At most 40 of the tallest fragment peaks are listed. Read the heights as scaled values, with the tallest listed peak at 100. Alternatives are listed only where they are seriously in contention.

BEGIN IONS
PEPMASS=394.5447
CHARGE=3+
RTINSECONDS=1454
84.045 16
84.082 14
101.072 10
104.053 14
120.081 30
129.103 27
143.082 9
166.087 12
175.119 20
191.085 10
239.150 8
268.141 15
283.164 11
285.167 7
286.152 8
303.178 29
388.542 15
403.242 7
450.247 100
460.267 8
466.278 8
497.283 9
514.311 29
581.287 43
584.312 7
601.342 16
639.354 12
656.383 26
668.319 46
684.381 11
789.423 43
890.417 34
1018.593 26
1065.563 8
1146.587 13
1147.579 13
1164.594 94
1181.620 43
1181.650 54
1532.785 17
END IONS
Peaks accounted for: 175.119 y1, 303.178 y2, 450.247 y3, 581.287 y4, 668.319 y5, 285.167 b2, 514.311 b4, 601.342 b5, 286.152 y2-NH3, 268.141 b2-NH3, 497.283 b4-NH3, 584.312 b5-NH3, 101.072 a1, 388.542 precursor-H2O^3+, 1181.620 precursor, 84.045 immonium Q-NH3, 84.082 immonium K-NH3, 104.053 immonium M, 120.081 immonium F
Top hit: QRTKSMFQR - 99%
PTMs: none
Formula: C49H84N18O14S
Calculated monoisotopic mass: 1180.6135 Da
Error: -1.0 ppm
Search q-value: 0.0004
From protein: Eukaryotic translation initiation factor 3 subunit L (EIF3L, Q9Y262)

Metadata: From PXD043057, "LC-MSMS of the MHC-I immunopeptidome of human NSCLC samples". The sample comes from Homo sapiens. Sample details: material: lung tumor tissue; clinical group: non-small cell lung carcinoma; extract: MHC class I immunoprecipitation (W6/32), eluted peptides. Undigested sample; no protease applied. The spectra were recorded on orbitrap.